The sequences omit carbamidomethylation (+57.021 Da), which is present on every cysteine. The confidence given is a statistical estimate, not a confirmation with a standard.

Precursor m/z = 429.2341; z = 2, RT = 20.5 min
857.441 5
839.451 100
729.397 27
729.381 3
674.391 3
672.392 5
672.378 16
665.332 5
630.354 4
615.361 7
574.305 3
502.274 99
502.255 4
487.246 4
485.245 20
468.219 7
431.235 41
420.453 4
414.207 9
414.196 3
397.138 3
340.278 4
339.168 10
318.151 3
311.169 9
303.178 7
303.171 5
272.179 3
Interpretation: QGGLAQQR - almost certain, 99%
Mods: none; Formula: C34H60N14O12; Cleavages seen: 6 of 7; Observed mass: 856.454 Da
Fragment matches:
m/z 303.178: y2 +QR
m/z 431.235: y3 +Q
m/z 502.274: y4 +A
m/z 615.361: y5 +L
m/z 672.378: y6 +G
m/z 729.397: y7 +G
m/z 414.207: y3-NH3
m/z 485.245: y4-NH3
m/z 339.168: b4-NH3
m/z 665.332: b7-H2O

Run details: Enzyme used for proteolysis: trypsin. The spectra were recorded on timsTOF HT.